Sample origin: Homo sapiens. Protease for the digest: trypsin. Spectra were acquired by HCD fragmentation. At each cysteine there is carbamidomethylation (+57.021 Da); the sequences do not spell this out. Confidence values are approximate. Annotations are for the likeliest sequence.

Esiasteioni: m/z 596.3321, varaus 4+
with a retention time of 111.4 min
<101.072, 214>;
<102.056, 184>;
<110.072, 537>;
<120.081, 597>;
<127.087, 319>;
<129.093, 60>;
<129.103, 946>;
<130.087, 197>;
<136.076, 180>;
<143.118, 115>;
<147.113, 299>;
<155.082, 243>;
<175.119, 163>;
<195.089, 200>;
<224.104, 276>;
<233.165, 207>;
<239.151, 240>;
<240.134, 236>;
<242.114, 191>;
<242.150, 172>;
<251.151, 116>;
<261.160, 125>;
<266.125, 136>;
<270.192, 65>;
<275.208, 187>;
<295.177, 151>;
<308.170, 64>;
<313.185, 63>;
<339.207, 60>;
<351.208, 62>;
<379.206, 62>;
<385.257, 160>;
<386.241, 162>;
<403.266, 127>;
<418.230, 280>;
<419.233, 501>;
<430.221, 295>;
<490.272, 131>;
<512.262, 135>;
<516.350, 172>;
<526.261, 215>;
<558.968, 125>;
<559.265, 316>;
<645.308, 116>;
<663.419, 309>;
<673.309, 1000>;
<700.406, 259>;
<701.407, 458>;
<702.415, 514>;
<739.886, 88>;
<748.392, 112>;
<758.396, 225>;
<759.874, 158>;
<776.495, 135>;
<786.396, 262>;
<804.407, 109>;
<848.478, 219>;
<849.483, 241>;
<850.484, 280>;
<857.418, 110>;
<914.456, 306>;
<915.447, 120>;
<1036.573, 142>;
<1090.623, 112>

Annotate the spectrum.
147.113 (y1 +K), 275.208 (y2 +K), 403.266 (y3 +Q), 516.350 (y4 +I), 663.419 (y5 +F), 776.495 (y6 +I), 1090.623 (y9 +DAQ), 270.192 (b2 +RL), 430.221 (b3 +C), 559.265 (b4 +E), 673.309 (b5 +N), 786.396 (b6 +I), 914.456 (b8 +AG), 526.261 (b9^2 +H), 739.886 (b13^2), 129.103 (y1-H2O), 130.087 (y1-NH3), 385.257 (y3-H2O), 386.241 (y3-NH3), 127.087 (b2-NH3^2), 758.396 (a6), 242.150 (IAG internal), 266.125 (AGH internal), 308.170 (GHL internal), 313.185 (AQI internal), 379.206 (IAGH internal), 101.072 (imm Q), 102.056 (imm E), 110.072 (imm H), 120.081 (imm F)

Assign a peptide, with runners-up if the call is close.
#1 RLCENIAGHLKDAQIFIQKK | 99%

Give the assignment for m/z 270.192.
The ion at m/z 270.192 is b2, corresponding to the first 2 residues (RL), charge 1+.